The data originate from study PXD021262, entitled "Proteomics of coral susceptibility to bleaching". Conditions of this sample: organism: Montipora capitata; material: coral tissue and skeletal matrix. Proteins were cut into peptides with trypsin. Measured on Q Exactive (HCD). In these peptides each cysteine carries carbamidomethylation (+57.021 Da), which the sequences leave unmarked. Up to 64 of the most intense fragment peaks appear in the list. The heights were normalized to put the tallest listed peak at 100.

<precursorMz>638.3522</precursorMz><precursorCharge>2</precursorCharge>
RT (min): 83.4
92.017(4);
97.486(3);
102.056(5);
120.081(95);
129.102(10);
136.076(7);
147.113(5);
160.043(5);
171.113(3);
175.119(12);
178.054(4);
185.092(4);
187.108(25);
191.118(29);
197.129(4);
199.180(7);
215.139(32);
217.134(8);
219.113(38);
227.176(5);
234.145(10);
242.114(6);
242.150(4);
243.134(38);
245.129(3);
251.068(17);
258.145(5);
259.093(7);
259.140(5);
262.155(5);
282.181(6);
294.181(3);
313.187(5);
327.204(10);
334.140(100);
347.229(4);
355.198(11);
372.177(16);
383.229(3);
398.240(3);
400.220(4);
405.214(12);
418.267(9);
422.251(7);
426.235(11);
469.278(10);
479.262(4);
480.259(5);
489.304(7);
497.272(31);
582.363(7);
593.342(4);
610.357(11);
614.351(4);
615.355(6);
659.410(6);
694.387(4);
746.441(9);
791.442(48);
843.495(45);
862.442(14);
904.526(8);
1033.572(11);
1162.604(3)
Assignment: FADVPSGLAAISK
ID confidence: 0.70
Could also be: FADVPSGIAAISK, 0.30
Precursor neutral mass: 1274.690 Da
What each peak is under the best match:
- 120.081: imm F
- 129.102: y1-18
- 147.113: y1
- 171.113: GL internal
- 185.092: PS internal
- 191.118: a2
- 197.129: VP internal
- 219.113: b2
- 234.145: y2
- 242.114: PSG internal
- 242.150: GLA internal
- 258.145: SGL internal
- 313.187: GLAA internal
- 334.140: b3
- 347.229: y3
- 355.198: PSGL internal
- 418.267: y4
- 422.251: y9^2
- 426.235: PSGLA internal
- 489.304: y5
- 497.272: PSGLAA internal
- 659.410: y7
- 746.441: y8
- 843.495: y9